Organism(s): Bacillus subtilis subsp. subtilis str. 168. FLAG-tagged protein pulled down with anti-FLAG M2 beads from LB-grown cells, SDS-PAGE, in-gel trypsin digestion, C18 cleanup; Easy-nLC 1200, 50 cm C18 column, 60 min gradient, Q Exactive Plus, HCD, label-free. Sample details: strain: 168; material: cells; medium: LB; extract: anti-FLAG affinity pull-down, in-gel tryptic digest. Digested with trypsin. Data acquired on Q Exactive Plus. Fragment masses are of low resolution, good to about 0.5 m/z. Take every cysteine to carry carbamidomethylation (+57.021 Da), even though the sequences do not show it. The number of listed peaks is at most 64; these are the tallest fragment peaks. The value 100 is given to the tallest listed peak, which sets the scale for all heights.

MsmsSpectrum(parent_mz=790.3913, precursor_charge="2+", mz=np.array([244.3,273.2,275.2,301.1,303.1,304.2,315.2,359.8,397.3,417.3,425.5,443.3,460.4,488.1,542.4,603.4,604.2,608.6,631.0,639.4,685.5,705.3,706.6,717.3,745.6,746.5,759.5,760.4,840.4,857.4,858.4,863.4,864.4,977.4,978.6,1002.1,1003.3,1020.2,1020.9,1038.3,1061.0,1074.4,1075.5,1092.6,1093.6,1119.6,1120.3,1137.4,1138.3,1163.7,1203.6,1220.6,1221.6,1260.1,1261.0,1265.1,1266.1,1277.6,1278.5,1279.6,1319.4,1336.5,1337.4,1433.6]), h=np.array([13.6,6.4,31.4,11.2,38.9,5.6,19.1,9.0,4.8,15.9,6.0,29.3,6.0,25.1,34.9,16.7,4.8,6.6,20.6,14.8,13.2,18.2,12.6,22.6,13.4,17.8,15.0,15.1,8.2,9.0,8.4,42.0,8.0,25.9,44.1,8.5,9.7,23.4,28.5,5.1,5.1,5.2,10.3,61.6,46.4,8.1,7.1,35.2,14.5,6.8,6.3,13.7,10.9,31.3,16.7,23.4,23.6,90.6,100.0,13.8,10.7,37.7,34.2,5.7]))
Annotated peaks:
- 244.3: y2 +PK
- 315.2: y3 +A
- 443.3: y4 +Q
- 542.4: y5 +V
- 705.3: y6 +Y
- 863.4: y8 +GT
- 977.4: y9 +N
- 1092.6: y10 +D
- 1163.7: y11 +A
- 1220.6: y12 +G
- 1277.6: y13 +G
- 639.4: y13^2
- 303.1: b2 +(+26)-IY
- 417.3: b4 +GG
- 488.1: b5 +A
- 603.4: b6 +D
- 717.3: b7 +N
- 1038.3: b10 +GTY
- 1137.4: b11 +V
- 1336.5: b13 +QA
- 1433.6: b14 +P
- 1074.4: y10-18
- 1075.5: y10-17
- 1203.6: y12-17
- 857.4: b9-18
- 1119.6: b11-18
- 1120.3: b11-17
- 1319.4: b13-17
- 275.2: a2
- 460.4: a5
- 864.4: y8 M+1
- 1093.6: y10 M+1
- 1138.3: b11 M+1
- 1221.6: y12 M+1
- 1337.4: b13 M+1
Leading candidate: (+26)-IYGGADNGTYVQAPK
Est. probability: 0.85
Not ruled out: something else (0.15)
Modifications: an acetaldehyde adduct on the N-terminus
Theoretical neutral mass: 1578.7678 Da
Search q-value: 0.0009
Source protein: Methyl-accepting chemotaxis protein McpB (mcpB, P39215)
Neutral mass: 1578.768 Da
Stretches of unproven order: I1-Y2, G8-T9